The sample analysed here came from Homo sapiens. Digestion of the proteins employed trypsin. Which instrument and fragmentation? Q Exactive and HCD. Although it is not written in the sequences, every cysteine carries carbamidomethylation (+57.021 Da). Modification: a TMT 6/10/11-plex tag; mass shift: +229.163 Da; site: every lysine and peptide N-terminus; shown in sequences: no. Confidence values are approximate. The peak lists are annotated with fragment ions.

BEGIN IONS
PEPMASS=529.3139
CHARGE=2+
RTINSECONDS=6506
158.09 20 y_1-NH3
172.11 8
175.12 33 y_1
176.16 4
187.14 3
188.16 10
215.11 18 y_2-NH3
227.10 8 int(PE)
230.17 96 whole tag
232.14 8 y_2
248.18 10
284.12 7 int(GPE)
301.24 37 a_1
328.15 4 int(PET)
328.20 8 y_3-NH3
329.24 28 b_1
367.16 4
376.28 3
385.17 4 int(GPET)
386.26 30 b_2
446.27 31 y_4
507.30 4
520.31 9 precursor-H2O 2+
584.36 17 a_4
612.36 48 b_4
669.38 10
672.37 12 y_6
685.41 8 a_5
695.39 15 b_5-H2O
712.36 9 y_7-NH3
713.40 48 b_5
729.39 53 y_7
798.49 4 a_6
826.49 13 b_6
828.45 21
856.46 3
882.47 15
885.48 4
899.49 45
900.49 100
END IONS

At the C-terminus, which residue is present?
It is arginine (R).

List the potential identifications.
VGPETLGR
Estimated confidence: 0.99

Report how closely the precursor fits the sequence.
Error +0.2 ppm vs. calculated m/z 529.3138.

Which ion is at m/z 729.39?
m/z 729.39: y_7, the last 7 residues (GPETLGR), charge 1+.